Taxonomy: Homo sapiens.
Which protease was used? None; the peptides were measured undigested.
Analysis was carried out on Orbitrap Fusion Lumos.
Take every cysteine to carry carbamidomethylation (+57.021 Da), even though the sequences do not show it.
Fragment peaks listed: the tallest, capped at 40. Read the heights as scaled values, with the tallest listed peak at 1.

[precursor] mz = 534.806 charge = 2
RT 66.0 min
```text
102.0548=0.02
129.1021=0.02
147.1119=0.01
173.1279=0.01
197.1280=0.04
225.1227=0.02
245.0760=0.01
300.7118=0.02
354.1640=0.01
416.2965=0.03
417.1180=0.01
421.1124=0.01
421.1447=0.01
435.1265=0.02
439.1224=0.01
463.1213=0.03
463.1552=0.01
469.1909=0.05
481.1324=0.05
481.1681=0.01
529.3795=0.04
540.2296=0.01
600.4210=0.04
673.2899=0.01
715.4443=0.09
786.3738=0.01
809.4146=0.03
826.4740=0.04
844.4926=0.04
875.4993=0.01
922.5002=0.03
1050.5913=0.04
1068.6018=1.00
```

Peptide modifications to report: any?
Yes, this peptide carries cyclisation to pyroglutamate on the N-terminus.

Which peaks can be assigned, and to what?
m/z 147.1119: y1
m/z 416.2965: y3
m/z 529.3795: y4
m/z 600.4210: y5
m/z 300.7118: y5^2
m/z 715.4443: y6
m/z 844.4926: y7
m/z 225.1227: b2
m/z 354.1640: b3
m/z 469.1909: b4
m/z 540.2296: b5
m/z 809.4146: b7
m/z 922.5002: b8
m/z 129.1021: y1-H2O
m/z 826.4740: y7-H2O
m/z 197.1280: a2
m/z 1068.6018: parent
m/z 102.0548: immonium E

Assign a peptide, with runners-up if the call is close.
[Gln->pyro-Glu]-QLEDAIRLK
Conf.: 0.99
Close rivals: none

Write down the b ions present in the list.
b2, b3, b4, b5, b7 and b8.

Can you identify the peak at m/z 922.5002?
Ion: b8. m/z: 922.5002. Corresponds to the first 8 residues (QLEDAIRL), charge 1+.

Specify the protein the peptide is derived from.
Protein bicaudal D homolog 1 (BICD1, Q96G01), residues 216 to 224; it is shared, with other genes numbering 1.

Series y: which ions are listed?
y1, y3, y4, y5, y6 and y7.